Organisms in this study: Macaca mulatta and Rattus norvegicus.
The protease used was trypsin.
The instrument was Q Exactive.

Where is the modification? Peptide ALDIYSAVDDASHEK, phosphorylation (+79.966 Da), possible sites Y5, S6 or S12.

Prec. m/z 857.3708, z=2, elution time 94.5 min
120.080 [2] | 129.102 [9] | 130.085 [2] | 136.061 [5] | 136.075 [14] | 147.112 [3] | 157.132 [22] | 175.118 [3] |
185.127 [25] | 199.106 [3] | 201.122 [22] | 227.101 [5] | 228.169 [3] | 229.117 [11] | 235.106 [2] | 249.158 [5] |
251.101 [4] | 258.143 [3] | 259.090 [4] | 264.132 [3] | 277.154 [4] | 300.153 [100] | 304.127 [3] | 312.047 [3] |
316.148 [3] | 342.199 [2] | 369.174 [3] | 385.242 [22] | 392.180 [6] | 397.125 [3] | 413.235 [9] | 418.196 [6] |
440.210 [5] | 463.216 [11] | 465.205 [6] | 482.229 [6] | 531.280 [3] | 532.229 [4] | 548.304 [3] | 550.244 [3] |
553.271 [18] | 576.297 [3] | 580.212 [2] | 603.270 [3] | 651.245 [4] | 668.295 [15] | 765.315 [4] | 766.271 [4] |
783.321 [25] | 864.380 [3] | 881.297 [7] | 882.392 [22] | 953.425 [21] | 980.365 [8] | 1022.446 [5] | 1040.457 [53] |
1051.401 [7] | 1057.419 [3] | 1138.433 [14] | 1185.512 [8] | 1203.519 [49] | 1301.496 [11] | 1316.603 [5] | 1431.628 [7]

Compatible with y7 at 881.297, y8 at 980.365 and y9 at 1051.401: S12. Not compatible: S6. Evidence: y7 at 881.297, y8 at 980.365 and y10 at 1138.433. Fits S12. Does not fit Y5. The location is S12: ALDIYSAVDDAS[Phospho]HEK.

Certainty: almost certain, 99%
Annotation: 300.15 is b3 | 1040.46 is y10-H3PO4 | 1203.52 is y11-H3PO4 | 783.32 is y7-H3PO4 | 185.13 is b2 | 385.24 is a4 | 157.13 is a2 | 882.39 is y8-H3PO4 | 201.12 is internal-LD-CO | 953.43 is y9-H3PO4 | 553.27 is y5-H3PO4 | 668.30 is y6-H3PO4 | 1138.43 is y10 | 136.08 is Imm-Y | 229.12 is internal-LD | 1301.50 is y11 | 413.24 is b4 | 129.10 is y1-H2O | 980.37 is y8 | 881.30 is y7 | 1431.63 is y13-H3PO4 | 1051.40 is y9 | 392.18 is internal-DIY | 482.23 is y4-H3PO4 | 249.16 is internal-IY-CO | 1316.60 is y12-H3PO4 | 651.25 is y5 | 766.27 is y6 | 277.15 is internal-IY | 251.10 is internal-YS | 147.11 is y1 | 548.30 is a5 | 576.30 is b5 | 258.14 is y2-H2O | 130.09 is y1-NH3 | 580.21 is y4 | 342.20 is internal-LDI